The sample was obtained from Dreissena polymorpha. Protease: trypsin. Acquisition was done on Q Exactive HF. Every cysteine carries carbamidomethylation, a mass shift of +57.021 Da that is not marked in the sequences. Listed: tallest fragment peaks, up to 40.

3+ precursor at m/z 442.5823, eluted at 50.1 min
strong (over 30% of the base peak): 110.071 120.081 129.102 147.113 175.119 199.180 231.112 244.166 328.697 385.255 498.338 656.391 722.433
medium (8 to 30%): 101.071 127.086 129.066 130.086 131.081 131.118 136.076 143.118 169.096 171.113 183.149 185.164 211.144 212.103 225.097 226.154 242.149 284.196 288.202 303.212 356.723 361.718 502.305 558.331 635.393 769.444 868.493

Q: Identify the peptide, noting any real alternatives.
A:
* QFSAGISHLPLR	99%

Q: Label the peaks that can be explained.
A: 175.119: y1, 288.202: y2, 385.255: y3, 498.338: y4, 635.393: y5, 722.433: y6, 361.718: y6²⁺, 101.071: a1, 242.149: internal-AGI, 110.071: imm. H, 120.081: imm. F

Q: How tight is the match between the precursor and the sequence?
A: We calculate m/z 442.5823, so the error is -0.1 ppm.

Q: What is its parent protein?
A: Bifunctional purine biosynthesis protein ATIC (DPMN_079400, A0A9D4BQ13), residues 197 to 208; it is shared, with other genes numbering 1.

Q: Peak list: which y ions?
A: y1, y2, y3, y4, y5 and y6.

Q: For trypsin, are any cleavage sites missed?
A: Zero.